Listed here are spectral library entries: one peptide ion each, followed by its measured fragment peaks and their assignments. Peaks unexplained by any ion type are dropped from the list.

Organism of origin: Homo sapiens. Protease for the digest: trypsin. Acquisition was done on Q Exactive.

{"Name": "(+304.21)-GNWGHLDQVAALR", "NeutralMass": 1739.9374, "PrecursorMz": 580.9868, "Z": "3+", "mass": [110.072,159.092,175.119,362.230,428.720,430.278,434.253,476.273,542.778,634.358,657.405,662.350,702.347,719.375,772.431,885.515], "height": [100,15,21,8,8,6,13,14,5,5,14,6,6,22,15,11], "ion": ["imm. H","imm. W","y1","b1","b5++","y4","y8-H2O++","b2","b7++","a3","y6","b3","b4-NH3","b4","y7","y8"]}
Reliability: secure

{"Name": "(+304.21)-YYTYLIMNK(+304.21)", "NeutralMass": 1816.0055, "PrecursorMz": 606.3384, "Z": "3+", "mass": [104.053,136.076,305.208,451.315,468.271,565.355,631.331,696.397,714.372,732.382,792.446,867.451,877.434,895.446,905.529,1008.529], "height": [19,100,24,48,33,33,15,23,40,29,9,9,14,29,20,19], "ion": ["imm. M","imm. Y","whole tag","y1","b1","y2","b2","y3","b3-H2O","b3","y4-NH3","a4","b4-H2O","b4","y5-NH3","b5"]}
Reliability: secure

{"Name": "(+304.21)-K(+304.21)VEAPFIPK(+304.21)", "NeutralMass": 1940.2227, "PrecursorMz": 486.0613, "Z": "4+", "mass": [274.687,305.209,369.257,451.315,483.313,518.831,548.368,567.357,640.893], "height": [67,75,54,100,77,76,67,34,18], "ion": ["y2++","whole tag","b1++","y1","b3++","b4++","y2","b5++","b6++"]}
Reliability: secure

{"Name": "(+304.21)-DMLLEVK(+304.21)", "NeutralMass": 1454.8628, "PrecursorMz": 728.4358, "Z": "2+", "mass": [305.209,420.237,451.315,550.383,551.276,636.367,664.362,777.446,906.485], "height": [37,100,74,19,47,16,51,21,29], "ion": ["whole tag","b1","y1","y2","b2","a3","b3","b4","b5"]}
Reliability: secure

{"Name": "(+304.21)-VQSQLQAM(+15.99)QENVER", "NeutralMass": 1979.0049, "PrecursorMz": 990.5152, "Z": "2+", "mass": [175.119,305.209,376.288,404.278,517.271,532.337,747.430,857.413,860.512,958.508,988.569,1056.503,1169.580,1384.681,1512.742], "height": [54,41,22,100,21,35,17,13,13,51,15,14,18,17,21], "ion": ["y1","whole tag","a1","b1","y4","b2","b4","y7-CH4SO","b5","precursor-CH4SO++","b6","y9-CH4SO","y10-CH4SO","y12-CH4SO","y13-CH4SO"]}
Reliability: probable